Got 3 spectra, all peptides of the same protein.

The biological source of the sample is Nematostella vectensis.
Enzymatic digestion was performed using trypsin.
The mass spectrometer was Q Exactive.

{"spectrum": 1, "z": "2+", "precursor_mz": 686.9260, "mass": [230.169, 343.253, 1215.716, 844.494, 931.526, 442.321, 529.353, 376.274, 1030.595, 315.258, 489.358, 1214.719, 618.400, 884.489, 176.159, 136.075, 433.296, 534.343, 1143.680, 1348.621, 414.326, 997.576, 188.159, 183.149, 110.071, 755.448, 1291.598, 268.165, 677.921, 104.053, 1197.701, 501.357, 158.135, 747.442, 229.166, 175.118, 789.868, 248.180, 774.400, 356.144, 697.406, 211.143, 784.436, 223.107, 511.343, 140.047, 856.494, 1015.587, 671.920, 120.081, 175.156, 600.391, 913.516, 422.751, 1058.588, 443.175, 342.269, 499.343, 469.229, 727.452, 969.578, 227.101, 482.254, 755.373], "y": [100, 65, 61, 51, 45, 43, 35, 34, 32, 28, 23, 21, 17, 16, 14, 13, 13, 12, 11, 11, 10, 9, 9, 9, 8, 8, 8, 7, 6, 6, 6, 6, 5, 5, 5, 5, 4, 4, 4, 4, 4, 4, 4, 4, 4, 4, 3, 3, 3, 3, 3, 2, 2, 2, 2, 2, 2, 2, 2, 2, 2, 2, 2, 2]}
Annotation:
y1+ +K(tmt)	376.27
y2+ +L	489.36
y3+ +E	618.40
y4+ +E	747.44
y5+ +P	844.49
y5++	422.75
y6+ +S	931.53
y7+ +V	1030.60
b1+ +(tmt)-L	343.25
b2+ +V	442.32
b3+ +S	529.35
b5+ +PE	755.45
b6+ +E	884.49
b7+ +L	997.58
y3-H2O+	600.39
y6-H2O+	913.52
b3-H2O+	511.34
a1+	315.26
a2+	414.33
a3+	501.36
a5+	727.45
a6+	856.49
a7+	969.58
parent-H2O++	677.92
int. PE	227.10
int. PEE	356.14
int. SPEE	443.18
int. PEEL	469.23
tag ion	230.17
Plausible peptides:
#1 (tmt)-LVSPEELK(tmt) - 99%

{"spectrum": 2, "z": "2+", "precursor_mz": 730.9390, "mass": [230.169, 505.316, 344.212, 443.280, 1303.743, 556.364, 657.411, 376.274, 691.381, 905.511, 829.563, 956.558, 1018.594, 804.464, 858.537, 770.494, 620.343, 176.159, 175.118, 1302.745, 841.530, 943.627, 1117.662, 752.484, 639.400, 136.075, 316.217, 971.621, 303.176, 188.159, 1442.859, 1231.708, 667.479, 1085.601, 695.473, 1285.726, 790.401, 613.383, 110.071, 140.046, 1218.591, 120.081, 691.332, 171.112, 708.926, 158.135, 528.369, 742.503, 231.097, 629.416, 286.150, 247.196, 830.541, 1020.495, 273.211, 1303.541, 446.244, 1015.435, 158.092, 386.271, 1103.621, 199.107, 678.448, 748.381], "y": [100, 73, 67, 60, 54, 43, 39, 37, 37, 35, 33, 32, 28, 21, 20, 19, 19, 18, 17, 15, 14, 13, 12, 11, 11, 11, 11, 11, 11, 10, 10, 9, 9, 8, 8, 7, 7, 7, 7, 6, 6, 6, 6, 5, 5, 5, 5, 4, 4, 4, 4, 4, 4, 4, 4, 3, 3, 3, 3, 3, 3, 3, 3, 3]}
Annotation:
y1+ +K(tmt)	376.27
y2+ +E	505.32
y3+ +D	620.34
y4+ +A	691.38
y5+ +I	804.46
y6+ +T	905.51
y7+ +L	1018.59
y8+ +V	1117.66
b1+ +(tmt)-N	344.21
b2+ +V	443.28
b3+ +L	556.36
b4+ +T	657.41
b5+ +I	770.49
b6+ +A	841.53
b7+ +D	956.56
b8+ +E	1085.60
b4-H2O+	639.40
b5-H2O+	752.48
a1+	316.22
a3+	528.37
a4+	629.42
a5+	742.50
tag ion	230.17
Plausible peptides:
#1 (tmt)-NVLTIADEK(tmt) - 99%

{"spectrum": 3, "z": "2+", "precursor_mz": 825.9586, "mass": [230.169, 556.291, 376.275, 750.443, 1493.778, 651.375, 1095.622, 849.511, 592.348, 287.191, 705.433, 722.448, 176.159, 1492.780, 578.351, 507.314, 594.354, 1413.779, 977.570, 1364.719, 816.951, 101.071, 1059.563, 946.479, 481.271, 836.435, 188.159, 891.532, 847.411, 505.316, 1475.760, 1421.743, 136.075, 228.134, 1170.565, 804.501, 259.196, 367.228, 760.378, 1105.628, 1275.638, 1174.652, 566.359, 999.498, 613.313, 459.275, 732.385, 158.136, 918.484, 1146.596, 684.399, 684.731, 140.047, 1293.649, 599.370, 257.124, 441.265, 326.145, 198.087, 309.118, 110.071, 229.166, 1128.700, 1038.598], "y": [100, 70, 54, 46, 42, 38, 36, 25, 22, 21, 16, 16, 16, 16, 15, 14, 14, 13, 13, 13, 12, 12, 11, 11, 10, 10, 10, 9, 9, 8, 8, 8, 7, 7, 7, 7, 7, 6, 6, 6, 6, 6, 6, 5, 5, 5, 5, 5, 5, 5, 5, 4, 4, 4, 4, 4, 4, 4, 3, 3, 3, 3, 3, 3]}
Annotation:
y1+ +K(tmt)	376.28
y2+ +E	505.32
y3+ +S	592.35
y4+ +L	705.43
y5+ +V	804.50
y6+ +S	891.53
y7+ +F	1038.60
y8+ +G	1095.62
y11+ +PGD	1364.72
b1+ +(tmt)-G	287.19
b3+ +PG	441.27
b4+ +D	556.29
b5+ +G	613.31
b6+ +F	760.38
b7+ +S	847.41
b8+ +V	946.48
b9+ +L	1059.56
b10+ +S	1146.60
b11+ +E	1275.64
a1+	259.20
a6+	732.39
a8+	918.48
parent-H2O++	816.95
tag ion	230.17
Plausible peptides:
#1 (tmt)-GPGDGFSVLSEK(tmt) - 99%

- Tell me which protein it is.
  Macro domain-containing protein (NEMVEDRAFT_v1g201589, A7RST0).

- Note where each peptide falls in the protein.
  LVSPEELK (124-131), GPGDGFSVLSEK (159-170), NVLTIADEK (276-284).

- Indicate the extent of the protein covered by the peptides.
  29 of 351 residues, which is 8%.